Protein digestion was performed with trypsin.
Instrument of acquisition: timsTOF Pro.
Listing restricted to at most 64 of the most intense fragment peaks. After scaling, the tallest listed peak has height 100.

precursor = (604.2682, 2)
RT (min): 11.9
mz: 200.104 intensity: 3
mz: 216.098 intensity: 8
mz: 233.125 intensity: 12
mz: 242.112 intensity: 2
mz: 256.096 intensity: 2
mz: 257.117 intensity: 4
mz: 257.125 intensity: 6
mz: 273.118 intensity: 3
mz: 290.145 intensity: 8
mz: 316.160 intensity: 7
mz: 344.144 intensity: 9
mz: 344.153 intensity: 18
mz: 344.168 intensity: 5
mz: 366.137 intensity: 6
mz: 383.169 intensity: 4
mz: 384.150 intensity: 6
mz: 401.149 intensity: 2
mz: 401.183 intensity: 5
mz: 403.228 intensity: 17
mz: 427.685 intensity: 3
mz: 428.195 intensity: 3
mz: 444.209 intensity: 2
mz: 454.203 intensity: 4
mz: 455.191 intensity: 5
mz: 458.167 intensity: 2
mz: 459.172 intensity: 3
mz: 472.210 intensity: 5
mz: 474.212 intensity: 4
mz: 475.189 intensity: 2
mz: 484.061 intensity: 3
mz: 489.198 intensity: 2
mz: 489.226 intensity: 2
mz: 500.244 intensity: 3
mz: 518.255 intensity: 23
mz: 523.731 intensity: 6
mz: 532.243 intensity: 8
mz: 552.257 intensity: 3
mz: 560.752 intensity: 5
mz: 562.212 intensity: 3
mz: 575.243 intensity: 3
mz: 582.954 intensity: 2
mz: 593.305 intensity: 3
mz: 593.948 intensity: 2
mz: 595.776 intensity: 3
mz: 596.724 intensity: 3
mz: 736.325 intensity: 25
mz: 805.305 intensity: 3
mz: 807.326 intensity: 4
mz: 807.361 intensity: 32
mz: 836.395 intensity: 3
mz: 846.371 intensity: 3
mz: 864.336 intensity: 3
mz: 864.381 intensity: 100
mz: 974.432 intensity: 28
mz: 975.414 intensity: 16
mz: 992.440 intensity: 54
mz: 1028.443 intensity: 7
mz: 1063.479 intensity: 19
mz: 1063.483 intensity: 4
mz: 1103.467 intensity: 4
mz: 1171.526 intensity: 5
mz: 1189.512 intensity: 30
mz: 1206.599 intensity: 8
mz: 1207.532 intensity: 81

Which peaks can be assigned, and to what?
y2 +DR	290.145
y3 +I	403.228
y4 +D	518.255
y5 +W(diox)	736.325
y6 +A	807.361
y7 +G	864.381
y8 +Q	992.440
y9 +A	1063.479
y9++	532.243
y10++ +G	560.752
b3 +SGA	216.098
b4 +Q	344.153
b6 +GA	472.210
b8 +W(diox)D	805.305
y2-NH3	273.118
y4-H2O	500.244
y7-H2O	846.371
y8-H2O	974.432
y8-NH3	975.414
y9-NH3++	523.731
y10-NH3	1103.467
b5-H2O	383.169
b5-NH3	384.150
b6-H2O	454.203
b6-NH3	455.191
a4	316.160
precursor	1207.532
internal-AQ	200.104
internal-GAQ	257.125
internal-DID	344.144
internal-QGAW(diox)	475.189
internal-W(diox)DID	562.212

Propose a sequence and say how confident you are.
SGAQGAW(diox)DIDR, 90%

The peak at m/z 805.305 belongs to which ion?
The peak at m/z 805.305 belongs to b8, i.e. the first 8 residues (SGAQGAWD), charge 1+.